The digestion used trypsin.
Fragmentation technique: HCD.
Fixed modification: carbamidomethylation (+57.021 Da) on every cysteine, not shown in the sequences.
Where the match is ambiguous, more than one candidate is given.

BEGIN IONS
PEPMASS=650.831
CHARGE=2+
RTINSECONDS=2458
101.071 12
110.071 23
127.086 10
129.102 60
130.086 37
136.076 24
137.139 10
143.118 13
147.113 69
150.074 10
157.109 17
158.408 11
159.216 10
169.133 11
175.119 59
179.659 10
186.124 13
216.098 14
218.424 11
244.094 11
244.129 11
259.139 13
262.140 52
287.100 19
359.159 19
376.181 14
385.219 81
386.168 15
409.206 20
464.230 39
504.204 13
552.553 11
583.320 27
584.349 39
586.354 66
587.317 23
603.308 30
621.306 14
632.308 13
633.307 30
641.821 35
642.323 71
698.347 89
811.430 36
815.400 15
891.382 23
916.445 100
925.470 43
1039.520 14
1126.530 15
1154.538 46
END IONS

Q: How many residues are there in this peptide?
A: 11 residues in total.

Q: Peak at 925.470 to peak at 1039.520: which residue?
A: Measured gap 114.050 versus residue mass 114.043: a match to asparagine (N).

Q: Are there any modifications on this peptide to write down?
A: No, nothing to report.

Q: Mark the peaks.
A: {"129.102": "y(1)-H2O", "130.086": "y(1)-NH3", "147.113": "y(1)", "244.129": "y(2)-H2O", "262.140": "y(2)", "359.159": "y(3)-NH3", "376.181": "y(3)", "583.320": "b(5)", "603.308": "y(5)", "641.821": "p-H2O++", "642.323": "p-NH3++", "698.347": "b(6)", "811.430": "b(7)", "925.470": "b(8)", "1039.520": "b(9)", "1126.530": "y(10)-H2O", "1154.538": "b(10)"}

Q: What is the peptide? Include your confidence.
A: RPTIDDINNDK (0.99)

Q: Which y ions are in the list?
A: y1, y2, y3 and y5.

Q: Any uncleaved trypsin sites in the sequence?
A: No missed cleavages.

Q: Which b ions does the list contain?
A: b5, b6, b7, b8, b9 and b10.